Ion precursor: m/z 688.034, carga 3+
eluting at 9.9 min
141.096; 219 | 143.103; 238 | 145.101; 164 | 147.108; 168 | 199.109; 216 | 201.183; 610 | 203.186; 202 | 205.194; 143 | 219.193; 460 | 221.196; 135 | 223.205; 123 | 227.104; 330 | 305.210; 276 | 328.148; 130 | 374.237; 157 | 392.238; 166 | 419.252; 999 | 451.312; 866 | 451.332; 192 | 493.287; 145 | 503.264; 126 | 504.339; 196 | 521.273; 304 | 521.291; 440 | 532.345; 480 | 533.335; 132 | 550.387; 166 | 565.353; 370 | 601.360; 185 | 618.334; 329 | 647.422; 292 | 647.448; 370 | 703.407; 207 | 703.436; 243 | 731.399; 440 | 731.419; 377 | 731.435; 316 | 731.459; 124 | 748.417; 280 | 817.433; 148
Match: [iTRAQ8plex]-SEPIPETNNEPVK[iTRAQ8plex]
How sure: 99%
Intensity explained: 30% | Species: Arachis hypogaea | Precursor neutral mass: 2061.080 Da
Ions assigned: 305.210: intact tag | 328.148: int(PET) | 392.238: b1 | 451.312: y1 | 493.287: a2 | 503.264: b2-H2O | 521.291: b2 | 550.387: y2 | 618.334: b3 | 647.448: y3 | 731.419: b4

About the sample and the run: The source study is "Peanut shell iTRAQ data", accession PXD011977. Sample origin: Arachis hypogaea. The sample: run type: fraction series; material: shell; extract: high-pH reversed-phase peptide fraction; itraq channels: mixed treatment conditions. The peptides come from proteins digested with trypsin. Acquisition was done on TripleTOF 5600.